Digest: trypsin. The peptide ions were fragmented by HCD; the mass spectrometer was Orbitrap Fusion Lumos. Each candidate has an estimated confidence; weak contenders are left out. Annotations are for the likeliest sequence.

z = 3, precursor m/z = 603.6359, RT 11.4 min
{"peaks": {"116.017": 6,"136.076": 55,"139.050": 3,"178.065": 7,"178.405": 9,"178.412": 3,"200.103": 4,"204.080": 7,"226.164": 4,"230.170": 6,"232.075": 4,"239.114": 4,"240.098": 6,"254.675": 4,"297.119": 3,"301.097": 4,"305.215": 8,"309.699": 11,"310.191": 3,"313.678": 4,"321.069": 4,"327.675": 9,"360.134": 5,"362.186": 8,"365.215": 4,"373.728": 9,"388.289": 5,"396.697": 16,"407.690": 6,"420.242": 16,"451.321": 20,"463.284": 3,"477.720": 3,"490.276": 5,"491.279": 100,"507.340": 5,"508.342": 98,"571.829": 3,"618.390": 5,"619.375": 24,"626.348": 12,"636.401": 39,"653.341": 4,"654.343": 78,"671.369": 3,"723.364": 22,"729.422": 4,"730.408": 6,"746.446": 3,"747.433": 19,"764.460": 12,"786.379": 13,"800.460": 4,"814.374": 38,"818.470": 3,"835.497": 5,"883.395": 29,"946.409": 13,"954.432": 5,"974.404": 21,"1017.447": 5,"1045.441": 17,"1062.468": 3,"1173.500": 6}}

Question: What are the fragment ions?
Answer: y1 +K(tmtpro) = 451.321 | y1²⁺ = 226.164 | y2 +G = 508.342 | y2²⁺ = 254.675 | y3 +Q = 636.401 | y4 +Q = 764.460 | y5 +A = 835.497 | b1 +(tmtpro)-D = 420.242 | b2 +A = 491.279 | b3 +Y = 654.343 | b4 +C(cam) = 814.374 | b5 +C(cam) = 974.404 | b6 +A = 1045.441 | b7 +Q = 1173.500 | y3-H2O = 618.390 | y3-NH3 = 619.375 | y3-NH3²⁺ = 310.191 | y4-H2O = 746.446 | y4-NH3 = 747.433 | y5-NH3 = 818.470 | a2 = 463.284 | a3 = 626.348 | a4 = 786.379 | a5 = 946.409 | a6 = 1017.447 | int. AQ = 200.103 | int. C(cam)A-CO = 204.080 | int. C(cam)A = 232.075 | int. C(cam)C(cam) = 321.069 | int. C(cam)AQ = 360.134 | immonium Y = 136.076 | cleaved tag = 305.215

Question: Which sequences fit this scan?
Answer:
1. (tmtpro)-DAYC(cam)C(cam)AQQGK(tmtpro) (0.99)

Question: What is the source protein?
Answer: DNA polymerase epsilon subunit 4 (POLE4, Q9NR33), residues 81 to 90.

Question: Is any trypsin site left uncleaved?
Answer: No.

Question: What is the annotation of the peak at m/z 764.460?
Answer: The ion y4 accounts for m/z 764.460: the last 4 residues (QQGK), charge 1+.